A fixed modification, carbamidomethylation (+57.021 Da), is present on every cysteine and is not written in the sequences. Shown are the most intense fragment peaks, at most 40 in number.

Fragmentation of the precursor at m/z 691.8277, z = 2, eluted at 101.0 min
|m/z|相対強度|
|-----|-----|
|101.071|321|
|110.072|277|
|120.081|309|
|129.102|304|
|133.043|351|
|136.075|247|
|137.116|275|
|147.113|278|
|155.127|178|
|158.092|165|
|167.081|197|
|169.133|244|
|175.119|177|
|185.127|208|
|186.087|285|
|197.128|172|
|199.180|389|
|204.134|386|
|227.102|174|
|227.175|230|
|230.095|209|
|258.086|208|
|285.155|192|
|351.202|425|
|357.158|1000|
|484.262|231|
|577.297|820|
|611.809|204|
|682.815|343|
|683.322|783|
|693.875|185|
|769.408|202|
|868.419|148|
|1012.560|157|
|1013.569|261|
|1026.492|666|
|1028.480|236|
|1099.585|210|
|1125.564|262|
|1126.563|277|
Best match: CPVGTYQPEFGK
Conf.: 99%
Next best: nothing close
Chemical formula: C62H91N15O19S
Intensity explained: 59%
Organism: Homo sapiens
What each peak is:
y1 147.113
y2 204.134
y3 351.202
y5 577.297
y7 868.419
y9 1026.492
y10 1125.564
y11 2+ 611.809
b3 357.158
y1-H2O 129.102
a1 133.043
a2 230.095
p-H2O 2+ 682.815
int PV-CO 169.133
int PV 197.128
int PE 227.102
immonium Q 101.071
immonium F 120.081
immonium Y 136.075
y10 iso1 1126.563

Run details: The sample was taken from Homo sapiens. Conditions of this sample: material: prostate tissue (FFPE); method: Super-SILAC spike-in, Q Exactive; extract: whole cell protein extract, FASP, SAX fractionated. Digestion protease: trypsin. Which fragmentation method? HCD.